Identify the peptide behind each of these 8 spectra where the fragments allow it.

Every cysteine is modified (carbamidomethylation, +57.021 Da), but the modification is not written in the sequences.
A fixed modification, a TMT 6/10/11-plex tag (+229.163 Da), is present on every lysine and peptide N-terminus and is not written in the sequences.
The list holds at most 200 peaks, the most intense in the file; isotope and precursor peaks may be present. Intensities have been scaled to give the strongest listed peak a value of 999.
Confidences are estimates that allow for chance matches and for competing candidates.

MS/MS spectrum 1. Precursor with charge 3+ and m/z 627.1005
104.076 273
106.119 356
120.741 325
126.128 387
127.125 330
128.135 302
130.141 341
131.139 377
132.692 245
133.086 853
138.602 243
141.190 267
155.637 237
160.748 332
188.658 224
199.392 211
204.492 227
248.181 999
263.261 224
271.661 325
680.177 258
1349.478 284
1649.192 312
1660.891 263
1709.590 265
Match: unknown

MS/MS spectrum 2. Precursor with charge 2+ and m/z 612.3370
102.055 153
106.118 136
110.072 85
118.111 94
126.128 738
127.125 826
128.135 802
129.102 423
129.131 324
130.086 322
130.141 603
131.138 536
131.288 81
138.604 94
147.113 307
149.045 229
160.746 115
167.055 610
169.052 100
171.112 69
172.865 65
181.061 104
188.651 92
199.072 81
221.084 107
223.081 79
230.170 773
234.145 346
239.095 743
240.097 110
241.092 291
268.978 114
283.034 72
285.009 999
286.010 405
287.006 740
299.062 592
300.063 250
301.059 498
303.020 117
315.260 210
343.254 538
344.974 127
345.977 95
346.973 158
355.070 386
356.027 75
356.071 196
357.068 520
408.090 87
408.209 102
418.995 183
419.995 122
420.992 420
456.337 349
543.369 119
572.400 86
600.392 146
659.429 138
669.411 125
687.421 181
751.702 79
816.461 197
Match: unknown

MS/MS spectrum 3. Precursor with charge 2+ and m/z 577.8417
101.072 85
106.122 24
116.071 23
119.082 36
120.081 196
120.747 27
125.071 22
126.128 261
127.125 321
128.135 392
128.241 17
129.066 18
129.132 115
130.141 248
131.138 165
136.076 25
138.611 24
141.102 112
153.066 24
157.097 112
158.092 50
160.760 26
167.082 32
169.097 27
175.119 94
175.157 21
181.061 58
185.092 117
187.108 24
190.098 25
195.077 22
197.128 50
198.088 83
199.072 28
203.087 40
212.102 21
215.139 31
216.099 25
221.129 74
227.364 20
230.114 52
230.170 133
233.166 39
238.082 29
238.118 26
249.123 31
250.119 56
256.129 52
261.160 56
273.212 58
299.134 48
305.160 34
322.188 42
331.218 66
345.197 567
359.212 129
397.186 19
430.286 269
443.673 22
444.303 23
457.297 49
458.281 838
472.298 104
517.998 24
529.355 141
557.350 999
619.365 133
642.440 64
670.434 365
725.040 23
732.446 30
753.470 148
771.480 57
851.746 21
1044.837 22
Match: EIFITFR [0.75]
Peaks accounted for:
mz,ion
175.119,y1
322.188,y2
359.212,b1
472.298,b2
619.365,b3
732.446,b4
158.092,y1-17
305.160,y2-17
331.218,a1
444.303,a2
120.081,imm. F
230.170,tag ion
126.128,reporter ion
127.125,reporter ion
128.135,reporter ion
129.132,reporter ion
130.141,reporter ion
131.138,reporter ion

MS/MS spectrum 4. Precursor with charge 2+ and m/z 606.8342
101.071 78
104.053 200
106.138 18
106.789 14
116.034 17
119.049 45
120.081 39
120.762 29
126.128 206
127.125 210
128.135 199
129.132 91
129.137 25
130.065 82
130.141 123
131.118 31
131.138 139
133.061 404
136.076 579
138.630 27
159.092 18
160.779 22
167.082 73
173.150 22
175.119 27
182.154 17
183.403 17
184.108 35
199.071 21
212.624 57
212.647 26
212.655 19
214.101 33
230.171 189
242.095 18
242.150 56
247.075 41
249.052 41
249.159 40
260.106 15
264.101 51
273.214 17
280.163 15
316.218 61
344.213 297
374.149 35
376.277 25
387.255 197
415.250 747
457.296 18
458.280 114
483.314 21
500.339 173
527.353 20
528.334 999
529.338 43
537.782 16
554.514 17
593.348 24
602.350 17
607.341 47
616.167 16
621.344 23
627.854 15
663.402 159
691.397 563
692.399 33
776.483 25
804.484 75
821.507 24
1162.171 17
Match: none found

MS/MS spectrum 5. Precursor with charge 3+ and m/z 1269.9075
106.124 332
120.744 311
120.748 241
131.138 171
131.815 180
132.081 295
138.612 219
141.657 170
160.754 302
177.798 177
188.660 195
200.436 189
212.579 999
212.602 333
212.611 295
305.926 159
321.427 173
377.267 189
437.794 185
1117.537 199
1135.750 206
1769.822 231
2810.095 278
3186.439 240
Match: unidentified

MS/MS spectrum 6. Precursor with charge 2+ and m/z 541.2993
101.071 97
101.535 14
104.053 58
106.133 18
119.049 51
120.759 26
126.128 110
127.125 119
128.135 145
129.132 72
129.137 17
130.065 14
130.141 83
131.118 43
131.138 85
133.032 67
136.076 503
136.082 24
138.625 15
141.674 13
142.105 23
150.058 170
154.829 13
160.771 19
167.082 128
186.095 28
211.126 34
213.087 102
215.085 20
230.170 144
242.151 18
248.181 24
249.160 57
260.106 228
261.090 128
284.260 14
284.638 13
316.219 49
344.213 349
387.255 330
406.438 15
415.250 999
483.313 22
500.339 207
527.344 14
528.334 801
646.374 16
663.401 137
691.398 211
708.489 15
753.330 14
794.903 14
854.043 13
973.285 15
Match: no peptide assigned

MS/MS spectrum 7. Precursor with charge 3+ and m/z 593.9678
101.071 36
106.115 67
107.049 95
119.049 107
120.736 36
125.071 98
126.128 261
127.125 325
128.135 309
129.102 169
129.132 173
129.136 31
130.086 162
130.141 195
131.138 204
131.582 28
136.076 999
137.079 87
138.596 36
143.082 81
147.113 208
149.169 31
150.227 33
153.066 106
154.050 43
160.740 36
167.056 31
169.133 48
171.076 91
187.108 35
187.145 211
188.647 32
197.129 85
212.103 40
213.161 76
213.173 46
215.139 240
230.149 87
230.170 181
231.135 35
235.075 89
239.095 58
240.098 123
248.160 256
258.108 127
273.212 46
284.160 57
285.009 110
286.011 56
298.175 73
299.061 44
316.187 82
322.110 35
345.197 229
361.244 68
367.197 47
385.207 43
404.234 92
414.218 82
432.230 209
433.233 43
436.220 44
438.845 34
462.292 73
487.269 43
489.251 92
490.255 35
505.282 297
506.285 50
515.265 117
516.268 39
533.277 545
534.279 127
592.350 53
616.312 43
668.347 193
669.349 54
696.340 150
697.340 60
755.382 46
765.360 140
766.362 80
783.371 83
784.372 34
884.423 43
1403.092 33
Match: unassigned

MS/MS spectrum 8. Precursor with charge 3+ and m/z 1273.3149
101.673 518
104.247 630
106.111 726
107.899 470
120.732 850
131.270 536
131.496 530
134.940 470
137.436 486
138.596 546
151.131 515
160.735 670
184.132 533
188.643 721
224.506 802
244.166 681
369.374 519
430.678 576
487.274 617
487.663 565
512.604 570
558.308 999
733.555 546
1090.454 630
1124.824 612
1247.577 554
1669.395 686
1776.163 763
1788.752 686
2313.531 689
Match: no peptide assigned

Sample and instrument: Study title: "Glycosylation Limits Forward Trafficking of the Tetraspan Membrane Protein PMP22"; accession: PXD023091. Sample from Homo sapiens. The study asks how N-glycosylation and ER quality control factors limit plasma membrane trafficking of PMP22 and its Charcot-Marie-Tooth disease variants. Myc-tagged wild type, glycosylation-deficient N41Q and unstable L16P PMP22 were expressed in HEK293 cells and co-immunoprecipitated with anti-myc beads; interacting proteins were quantified by TMT 6-plex against mock (untagged) controls. Recorded for this sample: strain: HEK293; material: cell lysate; treatment: anti-myc co-immunoprecipitation (PMP22 bait); extract: anti-myc immunoprecipitate; method: TMT 6-plex, MudPIT LC-MS/MS. The proteins had been digested by trypsin. Method used for fragmentation: HCD.